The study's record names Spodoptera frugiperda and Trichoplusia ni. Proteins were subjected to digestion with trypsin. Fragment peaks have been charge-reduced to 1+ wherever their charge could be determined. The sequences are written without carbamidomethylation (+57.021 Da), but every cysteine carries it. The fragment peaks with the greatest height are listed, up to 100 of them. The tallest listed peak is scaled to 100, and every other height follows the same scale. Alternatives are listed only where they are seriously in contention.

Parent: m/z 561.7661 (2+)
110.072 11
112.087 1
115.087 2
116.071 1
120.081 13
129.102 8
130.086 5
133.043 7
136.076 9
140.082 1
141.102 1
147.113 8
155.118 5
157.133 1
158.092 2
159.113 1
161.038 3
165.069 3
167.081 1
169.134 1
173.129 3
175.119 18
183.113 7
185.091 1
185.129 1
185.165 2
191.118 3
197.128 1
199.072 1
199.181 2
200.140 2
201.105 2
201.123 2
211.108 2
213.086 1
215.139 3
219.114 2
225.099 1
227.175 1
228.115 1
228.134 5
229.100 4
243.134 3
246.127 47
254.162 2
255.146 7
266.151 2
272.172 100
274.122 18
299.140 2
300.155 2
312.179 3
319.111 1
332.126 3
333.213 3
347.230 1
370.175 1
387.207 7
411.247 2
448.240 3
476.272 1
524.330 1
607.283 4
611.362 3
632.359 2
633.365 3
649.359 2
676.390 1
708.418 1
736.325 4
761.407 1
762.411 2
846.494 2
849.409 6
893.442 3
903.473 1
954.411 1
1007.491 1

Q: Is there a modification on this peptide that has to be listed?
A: No, none.

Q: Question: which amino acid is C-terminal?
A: Arginine (R).

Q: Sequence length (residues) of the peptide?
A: The peptide is 9 residues long.

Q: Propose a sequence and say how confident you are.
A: CLLEGYDPR, very strong, 99%

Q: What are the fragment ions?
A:
  175.119 y1
  272.172 y2
  607.283 y5
  849.409 y7
  274.122 b2
  387.207 b3
  158.092 y1-17
  254.162 y2-18
  255.146 y2-17
  370.175 y3-17
  133.043 a1
  246.127 a2
  185.091 internal-DP-28
  199.181 internal-LL-28
  213.086 internal-DP
  215.139 internal-LE-28
  227.175 internal-LL
  243.134 internal-LE
  300.155 internal-LEG
  112.087 imm R-17
  136.076 imm Y

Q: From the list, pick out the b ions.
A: b2 and b3.

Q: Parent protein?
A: Uncharacterized protein LOC118262880 isoform X1 (LOC118262880, A0A9R0CV99, Spodoptera frugiperda), residues 120 to 128; it is shared, with other genes numbering 2.

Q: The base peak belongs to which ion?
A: Assignment for m/z 272.172: y2, i.e. the last 2 residues (PR), charge 1+.

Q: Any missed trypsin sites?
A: None present.